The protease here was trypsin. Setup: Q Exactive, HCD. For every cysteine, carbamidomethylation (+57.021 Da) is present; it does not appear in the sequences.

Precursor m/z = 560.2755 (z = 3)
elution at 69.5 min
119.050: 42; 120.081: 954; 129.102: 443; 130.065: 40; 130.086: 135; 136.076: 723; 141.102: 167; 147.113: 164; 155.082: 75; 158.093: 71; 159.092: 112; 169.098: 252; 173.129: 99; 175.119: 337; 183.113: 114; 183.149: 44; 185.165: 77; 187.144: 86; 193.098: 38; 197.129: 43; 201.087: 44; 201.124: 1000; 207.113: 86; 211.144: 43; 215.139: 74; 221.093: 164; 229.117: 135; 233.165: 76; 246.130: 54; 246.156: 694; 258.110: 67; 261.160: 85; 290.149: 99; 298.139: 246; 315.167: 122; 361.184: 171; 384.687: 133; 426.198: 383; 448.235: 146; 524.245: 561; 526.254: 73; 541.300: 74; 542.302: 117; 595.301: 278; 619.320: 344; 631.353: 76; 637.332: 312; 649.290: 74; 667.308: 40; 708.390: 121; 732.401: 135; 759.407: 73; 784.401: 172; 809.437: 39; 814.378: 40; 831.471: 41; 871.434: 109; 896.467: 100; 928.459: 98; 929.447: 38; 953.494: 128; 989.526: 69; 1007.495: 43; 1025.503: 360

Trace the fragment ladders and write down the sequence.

A neutral mass of 1677.805 Da follows from the precursor at m/z 560.2755 with charge 3+.

y series from the C-terminal end, starting value H2O + H+ (19.018):
y1 175.119: +156.101 = R
y2 246.156: +71.037 = A
y3 361.184: +115.028 = D
y4 524.245: +163.061 = Y
y5 637.332: +113.087 = L/I
y6 784.401: +147.069 = F
y7 871.434: +87.033 = S
y8 928.459: +57.025 = G
y9 1025.503: +97.044 = P
From the last y ion up to MH+: 653.31 = residues not identified by this step

b series (read from the N-terminus; start 1.007, a proton):
b2 229.117: +228.110 = perhaps D + L/I, or E + V, or M + P (order unknown)
b 526.254: +297.137 = residues not identified by this step

b 526.254 plus y 1025.503 differs from the neutral mass plus two protons by 128.06 = Q

Partial sequence: (228.110 Da)(297.137 Da)QPGSFLYDAR. Read L as L or I.

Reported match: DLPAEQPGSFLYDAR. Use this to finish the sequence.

228.110 Da is DL, whose residues add up to 228.111.
297.137 Da is PAE, whose residues add up to 297.132.
Peptide mass: 1677.800 Da (calculated).

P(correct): 99%
Interpreted peaks: {"201.124": "a2", "120.081": "imm F", "136.076": "imm Y", "246.156": "y2", "524.245": "y4", "426.198": "internal PAEQ", "1025.503": "y9", "619.320": "y5-H2O", "175.119": "y1", "637.332": "y5", "169.098": "internal PA", "298.139": "internal PAE", "784.401": "y6", "361.184": "y3", "141.102": "internal PA-CO", "229.117": "b2", "871.434": "y7", "928.459": "y8", "261.160": "internal FL", "233.165": "internal FL-CO", "155.082": "internal PG", "526.254": "b5", "158.093": "y1-NH3", "258.110": "internal EQ", "201.087": "internal AE", "183.149": "internal LP-CO", "1007.495": "y9-H2O", "211.144": "internal LP"}